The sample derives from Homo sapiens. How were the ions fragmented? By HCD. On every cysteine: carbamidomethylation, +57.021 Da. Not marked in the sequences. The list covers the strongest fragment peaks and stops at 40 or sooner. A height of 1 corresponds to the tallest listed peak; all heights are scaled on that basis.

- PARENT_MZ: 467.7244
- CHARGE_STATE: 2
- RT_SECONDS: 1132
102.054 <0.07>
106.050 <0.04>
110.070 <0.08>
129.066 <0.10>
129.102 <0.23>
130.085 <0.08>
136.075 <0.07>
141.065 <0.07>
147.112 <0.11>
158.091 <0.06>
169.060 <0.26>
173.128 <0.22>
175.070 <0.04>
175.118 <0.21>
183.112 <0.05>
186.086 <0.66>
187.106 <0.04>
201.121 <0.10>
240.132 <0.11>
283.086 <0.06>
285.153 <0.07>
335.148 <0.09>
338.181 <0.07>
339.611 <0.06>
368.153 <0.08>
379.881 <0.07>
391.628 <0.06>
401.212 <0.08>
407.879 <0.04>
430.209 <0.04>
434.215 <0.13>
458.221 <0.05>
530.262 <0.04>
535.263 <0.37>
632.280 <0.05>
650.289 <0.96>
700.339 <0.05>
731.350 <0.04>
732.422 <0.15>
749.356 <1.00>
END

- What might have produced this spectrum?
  {"GQVDTVCR": "99%"}

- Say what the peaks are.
  749.356 -> y6 | 650.289 -> y5 | 186.086 -> b2 | 535.263 -> y4 | 169.060 -> b2-NH3 | 173.128 -> internal TV-CO | 175.118 -> y1 | 434.215 -> y3 | 201.121 -> internal TV | 335.148 -> y2 | 285.153 -> b3 | 158.091 -> a2 | 632.280 -> y5-H2O | 183.112 -> internal TV-H2O | 430.209 -> y7-H2O^2+ | 731.350 -> y6-H2O